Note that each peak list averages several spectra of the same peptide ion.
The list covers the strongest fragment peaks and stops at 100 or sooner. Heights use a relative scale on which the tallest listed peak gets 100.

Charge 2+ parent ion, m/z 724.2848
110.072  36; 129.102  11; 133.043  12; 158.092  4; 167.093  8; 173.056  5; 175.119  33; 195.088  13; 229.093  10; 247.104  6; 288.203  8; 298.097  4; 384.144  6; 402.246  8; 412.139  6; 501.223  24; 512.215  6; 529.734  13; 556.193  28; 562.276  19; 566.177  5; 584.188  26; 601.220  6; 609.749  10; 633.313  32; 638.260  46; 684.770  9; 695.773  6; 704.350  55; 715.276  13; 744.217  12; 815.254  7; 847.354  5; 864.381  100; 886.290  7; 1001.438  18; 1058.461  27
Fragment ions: 175.12 y1 +R, 288.20 y2 +L, 402.25 y3 +N, 562.28 y4 +C[Carbamidomethyl], 633.31 y5 +A, 704.35 y6 +A, 864.38 y7 +C[Carbamidomethyl], 1001.44 y8 +H, 501.22 y8^2, 1058.46 y9 +G, 529.73 y9^2, 609.75 y10^2 +C[Carbamidomethyl], 638.26 y11^2 +G, 695.77 y12^2 +D, 173.06 b2 +GD, 584.19 b6, 744.22 b7 +C[Carbamidomethyl], 815.25 b8 +A, 886.29 b9 +A, 158.09 y1-17, 847.35 y7-17, 566.18 b6-18, 556.19 a6, 715.28 p-18^2, 167.09 internal GH-28, 195.09 internal GH, 298.10 internal HC[Carbamidomethyl], 412.14 internal GC[Carbamidomethyl]GH, 110.07 Imm-H, 133.04 Imm-C(cam)
What it could be:
* GDGC[Carbamidomethyl]GHC[Carbamidomethyl]AAC[Carbamidomethyl]NLR | 99%
Formula: C53H86N22O20S3
Bonds covered: 12 of 12
Protein match: 7-cyano-7-deazaguanine synthase (queC, P77756)
Order taken from the database: none

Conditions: The sample analysed here came from Escherichia coli. Fragmentation by HCD.